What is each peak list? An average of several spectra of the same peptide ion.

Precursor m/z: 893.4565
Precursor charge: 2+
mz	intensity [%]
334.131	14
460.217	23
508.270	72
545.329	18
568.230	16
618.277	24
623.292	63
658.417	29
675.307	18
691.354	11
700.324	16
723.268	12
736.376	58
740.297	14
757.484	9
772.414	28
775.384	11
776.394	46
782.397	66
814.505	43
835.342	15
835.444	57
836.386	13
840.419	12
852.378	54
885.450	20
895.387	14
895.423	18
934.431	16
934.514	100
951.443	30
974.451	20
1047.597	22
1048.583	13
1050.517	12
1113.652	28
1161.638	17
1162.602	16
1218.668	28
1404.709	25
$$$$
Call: AYFGEGNIVVLDPTYK
Confidence in the match: 99%
Mods: none
Calculated monoisotopic mass: 1784.8985 Da
Bond coverage: 10 of 15
Order not shown by the fragments: A1-Y2, G4-E5, P13-K16
Assignments: {"y(4)": 508.270, "y(5) +D": 623.292, "y(6) +L": 736.376, "y(7) +V": 835.444, "y(8) +V": 934.514, "y(9) +I": 1047.597, "y(10) +N": 1161.638, "y(11) +G": 1218.668, "y(13) +GE": 1404.709, "y(14)(2+) +F": 776.394, "b(5)": 568.230, "b(8) +GNI": 852.378, "b(9) +V": 951.443, "b(10) +V": 1050.517, "b(8)-17": 835.342, "b(9)-17": 934.431, "internal FGE": 334.131, "y(9) isotope": 1048.583}

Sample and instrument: Sample: Zea mays. How were the ions fragmented? By CID.